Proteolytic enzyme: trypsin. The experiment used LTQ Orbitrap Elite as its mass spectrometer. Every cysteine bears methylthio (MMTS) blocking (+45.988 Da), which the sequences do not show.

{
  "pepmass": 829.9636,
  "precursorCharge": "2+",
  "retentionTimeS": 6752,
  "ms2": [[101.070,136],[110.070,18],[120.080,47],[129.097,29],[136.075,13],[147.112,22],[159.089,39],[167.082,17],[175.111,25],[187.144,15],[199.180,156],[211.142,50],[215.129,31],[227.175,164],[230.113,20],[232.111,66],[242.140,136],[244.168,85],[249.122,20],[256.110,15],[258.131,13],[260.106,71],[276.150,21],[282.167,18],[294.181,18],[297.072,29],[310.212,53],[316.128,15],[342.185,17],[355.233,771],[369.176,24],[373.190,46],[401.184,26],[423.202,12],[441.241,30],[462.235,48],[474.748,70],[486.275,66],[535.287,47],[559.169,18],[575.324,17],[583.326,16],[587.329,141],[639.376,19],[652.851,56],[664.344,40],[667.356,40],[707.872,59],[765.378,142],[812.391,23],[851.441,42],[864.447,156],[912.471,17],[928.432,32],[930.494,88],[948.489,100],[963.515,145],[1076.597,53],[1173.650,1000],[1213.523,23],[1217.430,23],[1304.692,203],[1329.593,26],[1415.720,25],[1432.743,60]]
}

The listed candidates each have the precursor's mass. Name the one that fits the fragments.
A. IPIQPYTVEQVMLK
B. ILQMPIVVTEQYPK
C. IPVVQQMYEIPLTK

Answer: B, ILQMPIVVTEQYPK. The b and y ion matches total 2 for A, 16 for B and 3 for C.

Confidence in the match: almost certain
Fragment assignments:
ion	m/z
imm(Q)	101.070
imm(Y)	136.075
y1	147.112
a2	199.180
int(PI)	211.142
b2	227.175
int(QM-CO)	232.111
y2	244.168
int(QM)	260.106
int(PIV)	310.212
int(MPI)	342.185
b3	355.233
int(LQM)	373.190
b4	486.275
y4	535.287
b5	583.326
y10(2+)	587.329
y11(2+)	652.851
y12-H2O(2+)	707.872
y6	765.378
y7	864.447
y8	963.515
y9	1076.597
y10	1173.650
y11	1304.692
y12-NH3	1415.720
y12	1432.743